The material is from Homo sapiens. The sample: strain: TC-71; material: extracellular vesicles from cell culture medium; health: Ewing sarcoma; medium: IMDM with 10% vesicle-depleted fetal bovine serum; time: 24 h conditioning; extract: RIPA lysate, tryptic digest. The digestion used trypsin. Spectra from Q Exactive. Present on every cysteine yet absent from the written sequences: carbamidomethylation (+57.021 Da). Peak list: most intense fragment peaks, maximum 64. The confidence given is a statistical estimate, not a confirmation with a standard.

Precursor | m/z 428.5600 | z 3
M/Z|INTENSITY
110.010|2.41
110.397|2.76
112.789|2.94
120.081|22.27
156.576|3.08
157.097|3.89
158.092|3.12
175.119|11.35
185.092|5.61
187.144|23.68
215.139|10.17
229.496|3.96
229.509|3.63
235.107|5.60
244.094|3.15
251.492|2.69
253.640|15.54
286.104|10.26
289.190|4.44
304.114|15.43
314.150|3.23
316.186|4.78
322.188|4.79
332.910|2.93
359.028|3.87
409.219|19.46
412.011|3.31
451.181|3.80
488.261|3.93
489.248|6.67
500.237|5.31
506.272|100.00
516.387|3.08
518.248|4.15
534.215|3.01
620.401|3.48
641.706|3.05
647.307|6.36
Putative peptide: TITSDFIPSFR, confident
PTMs: none | Formula: C59H90N14O18 | Calculated monoisotopic mass: 1282.6558 Da | Precursor mass error: +1.9 ppm | Cleavages seen: 7 of 10 | Source protein: Complement C3 (C3, Q2UVX4) | Protein's organism: Bos taurus | Specificity: one end was not made by the enzyme | Stretches of unproven order: T1-I2, S4-D5, F6-I7
Interpreted peaks: 175.119 y1, 322.188 y2, 409.219 y3, 506.272 y4, 253.640 y4^2, 215.139 b2, 316.186 b3, 518.248 b5, 158.092 y1-NH3, 488.261 y4-H2O, 489.248 y4-NH3, 500.237 b5-H2O, 647.307 b6-H2O, 187.144 a2, 157.097 int. PS-CO, 185.092 int. PS, 235.107 int. SF, 286.104 int. TSD-H2O, 304.114 int. TSD, 451.181 int. TSDF, 120.081 Imm-F